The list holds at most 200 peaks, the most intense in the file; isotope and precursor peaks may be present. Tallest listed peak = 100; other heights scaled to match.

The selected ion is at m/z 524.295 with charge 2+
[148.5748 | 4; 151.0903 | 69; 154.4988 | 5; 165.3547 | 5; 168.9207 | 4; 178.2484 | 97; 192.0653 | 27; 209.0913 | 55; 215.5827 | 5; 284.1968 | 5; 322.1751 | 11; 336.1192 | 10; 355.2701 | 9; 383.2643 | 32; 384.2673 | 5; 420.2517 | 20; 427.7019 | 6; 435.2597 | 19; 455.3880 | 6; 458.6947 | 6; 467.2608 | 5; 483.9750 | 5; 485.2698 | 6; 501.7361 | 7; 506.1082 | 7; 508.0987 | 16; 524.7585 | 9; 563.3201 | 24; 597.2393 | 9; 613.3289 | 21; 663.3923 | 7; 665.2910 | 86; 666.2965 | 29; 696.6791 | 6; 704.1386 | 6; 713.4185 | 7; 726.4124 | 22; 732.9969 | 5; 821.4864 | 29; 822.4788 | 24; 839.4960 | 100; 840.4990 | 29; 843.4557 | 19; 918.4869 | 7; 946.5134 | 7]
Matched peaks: 192.0653: b2-17; 209.0913: b2; 284.1968: int LLG; 322.1751: b3; 435.2597: b4; 485.2698: y5; 563.3201: b6; 613.3289: y7; 726.4124: y8; 839.4960: y9; 840.4990: y9 iso1
Top candidate: [Gln->pyro-Glu]-QPLLGAQGAPL
Est. probability: 0.90
Molecular formula: C48H78N12O14
Explained intensity: 36%
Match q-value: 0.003
Protein match: Pancreatic polypeptide prohormone (PPY, P01298)
Protein positions: 22-32
Organism: Homo sapiens
Neutral mass: 1046.575 Da

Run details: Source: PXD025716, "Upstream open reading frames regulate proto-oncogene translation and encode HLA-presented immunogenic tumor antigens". Sampled organism(s): Homo sapiens. Conditions of this sample: material: CD34-enriched hematopoietic progenitor cells from mobilized blood; clinical group: benign (no hematological malignancy); extract: HLA class I peptides (W6/32 immunoaffinity); method: nano-LC-MS/MS, Orbitrap Fusion Lumos, CID, positive. Digestion protocol: none (no protease). Fragmentation method: CID.